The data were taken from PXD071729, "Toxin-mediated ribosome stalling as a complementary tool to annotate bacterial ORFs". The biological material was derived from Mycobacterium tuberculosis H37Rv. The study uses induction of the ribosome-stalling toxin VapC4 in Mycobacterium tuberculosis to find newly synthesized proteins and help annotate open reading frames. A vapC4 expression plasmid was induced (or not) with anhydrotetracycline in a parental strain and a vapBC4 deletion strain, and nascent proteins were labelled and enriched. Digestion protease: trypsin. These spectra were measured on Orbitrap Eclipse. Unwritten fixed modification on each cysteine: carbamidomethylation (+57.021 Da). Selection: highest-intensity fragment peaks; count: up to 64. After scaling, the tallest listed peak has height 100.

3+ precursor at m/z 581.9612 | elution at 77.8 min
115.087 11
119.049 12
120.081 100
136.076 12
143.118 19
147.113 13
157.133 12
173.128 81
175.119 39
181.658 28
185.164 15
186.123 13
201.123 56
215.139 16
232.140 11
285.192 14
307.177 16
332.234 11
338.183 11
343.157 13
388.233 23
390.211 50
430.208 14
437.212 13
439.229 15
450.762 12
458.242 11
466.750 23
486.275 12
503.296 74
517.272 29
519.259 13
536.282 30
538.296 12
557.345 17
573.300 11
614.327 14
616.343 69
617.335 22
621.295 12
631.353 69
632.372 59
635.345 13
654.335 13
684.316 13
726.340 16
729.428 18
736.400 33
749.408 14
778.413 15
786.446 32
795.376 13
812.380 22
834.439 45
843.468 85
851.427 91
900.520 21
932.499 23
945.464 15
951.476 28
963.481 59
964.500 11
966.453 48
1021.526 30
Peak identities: immonium F = 120.08, y4 = 503.30, y5 = 631.35, y3 = 390.21, b11 = 966.45, y1 = 175.12, y8 = 932.50, y8(2+) = 466.75, b9 = 812.38, y5-18(2+) = 307.18, y6 = 778.41, y5-17 = 614.33, internal PGFQ = 430.21, y4-17 = 486.28, y8-17(2+) = 458.24
Interpretation: VGIGPSGDEPGFQLSQR [good]
Modifications: none | Calculated mass: 1742.8588 Da | Matched intensity: 30% | Bond coverage: 6 of 16 | Species: Mycobacterium tuberculosis | Order not shown by the fragments: V1-E9, P10-G11, S15-Q16
Likely co-fragmented peptide: DGFGGIVEGVGR (2+), giving y2 = 232.14, y4 = 388.23, y5 = 517.27, y6 = 616.34, y7 = 729.43, y8 = 786.45, y9 = 843.47